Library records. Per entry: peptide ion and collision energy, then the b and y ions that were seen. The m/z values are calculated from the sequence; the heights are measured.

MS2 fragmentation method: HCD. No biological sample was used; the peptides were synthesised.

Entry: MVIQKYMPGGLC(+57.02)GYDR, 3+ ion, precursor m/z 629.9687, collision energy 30
pk 994.441 1000 [y9]
pk 670.261 637 [y5]
pk 497.724 528 [y9 2+]
pk 510.231 400 [y4]
pk 897.388 391 [y8]
pk 231.116 382 [b2]
pk 175.119 254 [y1]
pk 763.417 235 [b6]
pk 1125.482 198 [y10]
pk 840.367 186 [y7]
pk 1288.545 176 [y11]
pk 708.824 138 [y12 2+]
pk 829.395 136 [y14 2+]
pk 894.458 135 [b7]
pk 335.634 124 [y5 2+]
pk 783.345 66 [y6]
pk 772.853 61 [y13 2+]
pk 290.146 57 [y2]
pk 878.929 56 [y15 2+]
pk 453.209 51 [y3]
pk 344.200 49 [b3]
pk 1416.640 42 [y12]
pk 1105.553 42 [b10]
pk 472.259 41 [b4]
pk 600.354 38 [b5]
pk 563.244 21 [y10 2+]
pk 392.176 21 [y6 2+]

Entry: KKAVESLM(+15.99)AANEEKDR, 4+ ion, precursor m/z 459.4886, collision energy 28
pk 540.243 1000 [y9 2+]
pk 466.725 618 [y8 2+]
pk 431.207 173 [y7 2+]
pk 398.192 125 [y10 3+]
pk 643.377 116 [b6]
pk 640.301 109 [y11 2+]
pk 596.785 106 [y10 2+]
pk 360.498 87 [y9 3+]
pk 378.734 87 [b7 2+]
pk 556.345 66 [b5]
pk 790.369 66 [y6]
pk 452.252 56 [b8 2+]
pk 395.688 48 [y6 2+]
pk 756.461 47 [b7]
pk 175.119 45 [y1]
pk 427.203 42 [y11 3+]
pk 129.102 41 [b2 2+]
pk 547.283 38 [y4]
pk 861.406 32 [y7]
pk 418.241 31 [y3]
pk 427.303 29 [b4]
pk 274.145 29 [y4 2+]
pk 569.617 26 [y15 3+]
pk 676.326 25 [y5]
pk 322.192 25 [b6 2+]
pk 932.443 22 [y8]
pk 290.146 22 [y2]
pk 704.822 21 [y12 2+]
pk 278.676 14 [b5 2+]
pk 487.771 14 [b9 2+]
pk 257.197 13 [b2]
pk 644.832 12 [b12 2+]
pk 338.667 8 [y5 2+]
pk 328.234 7 [b3]
pk 209.624 4 [y3 2+]

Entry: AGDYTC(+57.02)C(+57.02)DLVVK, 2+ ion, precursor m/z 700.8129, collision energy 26
pk 994.470 1000 [y8]
pk 893.422 852 [y7]
pk 244.093 462 [b3]
pk 246.181 321 [y2]
pk 733.391 276 [y6]
pk 147.113 241 [y1]
pk 579.270 221 [y9 2+]
pk 345.250 156 [y3]
pk 1157.533 138 [y9]
pk 508.204 136 [b5]
pk 497.738 127 [y8 2+]
pk 407.156 99 [b4]
pk 1155.445 86 [b10]
pk 458.334 82 [y4]
pk 573.361 76 [y5]
pk 129.066 63 [b2]
pk 1056.376 63 [b9]
pk 665.294 50 [y11 2+]
pk 447.215 47 [y7 2+]
pk 1254.513 47 [b11]
pk 943.292 44 [b8]
pk 636.784 43 [y10 2+]
pk 1272.560 39 [y10]
pk 668.234 31 [b6]
pk 1329.581 15 [y11]
pk 828.265 5 [b7]

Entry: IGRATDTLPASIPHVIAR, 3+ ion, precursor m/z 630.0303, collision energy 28
pk 692.420 1000 [y6]
pk 828.457 562 [b8]
pk 346.714 510 [y6 2+]
pk 530.817 333 [y10 2+]
pk 1060.626 213 [y10]
pk 715.373 191 [b7]
pk 1196.663 157 [b12]
pk 892.536 107 [y8]
pk 1083.579 98 [b11]
pk 963.573 82 [y9]
pk 498.777 73 [b10 2+]
pk 542.293 69 [b11 2+]
pk 458.309 65 [y4]
pk 595.367 65 [y5]
pk 614.326 60 [b6]
pk 463.259 53 [b9 2+]
pk 298.187 49 [y5 2+]
pk 175.119 45 [y1]
pk 996.547 31 [b10]
pk 359.240 31 [y3]
pk 414.732 20 [b8 2+]
pk 805.504 18 [y7]
pk 358.190 17 [b7 2+]
pk 403.256 17 [y7 2+]
pk 598.835 12 [b12 2+]
pk 246.156 11 [y2]

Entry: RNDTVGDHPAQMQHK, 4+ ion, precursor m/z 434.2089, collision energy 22
pk 574.767 1000 [y10 2+]
pk 487.226 490 [b4]
pk 624.301 281 [y11 2+]
pk 386.178 109 [b3]
pk 416.536 70 [y11 3+]
pk 488.743 68 [y8 2+]
pk 839.419 64 [y7]
pk 244.117 64 [b4 2+]
pk 420.213 39 [y7 2+]
pk 271.151 37 [b2]
pk 383.514 33 [y10 3+]
pk 543.271 26 [y4]
pk 596.279 25 [b11 2+]
pk 546.256 25 [y9 2+]
pk 326.164 23 [y8 3+]
pk 586.294 17 [b5]
pk 532.249 15 [b10 2+]
pk 758.343 14 [b7]
pk 448.204 13 [b8 2+]
pk 529.908 12 [b14 3+]
pk 147.113 11 [y1]
pk 284.172 6 [y2]
pk 674.825 6 [y12 2+]
pk 412.230 5 [y3]
pk 671.329 4 [y5]
pk 450.219 4 [y12 3+]
pk 364.507 3 [y9 3+]

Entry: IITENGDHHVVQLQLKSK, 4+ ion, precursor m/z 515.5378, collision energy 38
pk 234.145 1000 [y2]
pk 147.113 820 [y1]
pk 227.175 577 [b2]
pk 716.466 531 [y6]
pk 362.240 525 [y3]
pk 1042.662 444 [y9]
pk 475.324 418 [y4]
pk 590.364 355 [y10 2+]
pk 844.525 343 [y7]
pk 801.939 331 [y14 2+]
pk 603.382 195 [y5]
pk 943.594 177 [y8]
pk 658.893 159 [y11 2+]
pk 159.113 80 [y4 3+]